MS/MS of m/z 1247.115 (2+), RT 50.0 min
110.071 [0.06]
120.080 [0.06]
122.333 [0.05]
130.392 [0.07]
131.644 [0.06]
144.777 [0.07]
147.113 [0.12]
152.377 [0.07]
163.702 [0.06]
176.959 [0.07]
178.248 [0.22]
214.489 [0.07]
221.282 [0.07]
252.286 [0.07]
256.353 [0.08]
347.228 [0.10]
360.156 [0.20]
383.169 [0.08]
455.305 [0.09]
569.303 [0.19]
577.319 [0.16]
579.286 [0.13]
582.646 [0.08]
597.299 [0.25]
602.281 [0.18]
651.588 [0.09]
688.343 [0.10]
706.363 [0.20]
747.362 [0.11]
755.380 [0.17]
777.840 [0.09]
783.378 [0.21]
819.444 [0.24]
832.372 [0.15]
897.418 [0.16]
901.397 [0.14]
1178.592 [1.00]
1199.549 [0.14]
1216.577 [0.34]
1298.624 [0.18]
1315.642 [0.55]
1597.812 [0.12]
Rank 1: TLTSGHWNTFAVPFDIETESLK
Match confidence: 0.90
Calculated mass: 2492.2224 Da | Share of listed intensity explained: 71% | Bond coverage: 10 of 21 | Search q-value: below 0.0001 | Measured neutral mass: 2492.215 Da
Fragment matches: 110.071: imm(H), 120.080: imm(F), 147.113: y(1), 347.228: y(3), 360.156: int(PFD), 383.169: int(TSGH), 569.303: a(6), 577.319: y(5), 579.286: b(6)-18, 597.299: b(6), 602.281: int(PFDIE), 706.363: y(6), 755.380: a(7), 783.378: b(7), 819.444: y(7), 897.418: b(8), 1178.592: y(10), 1199.549: b(11)-17, 1216.577: b(11), 1298.624: b(12)-17, 1315.642: b(12)

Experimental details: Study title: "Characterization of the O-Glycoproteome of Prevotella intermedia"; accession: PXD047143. Biological source: Prevotella intermedia ATCC 25611 = DSM 20706. Recorded for this sample: strain: ATCC 25611. Proteins were subjected to digestion with trypsin. Mass spectrometer used: Orbitrap Fusion Lumos.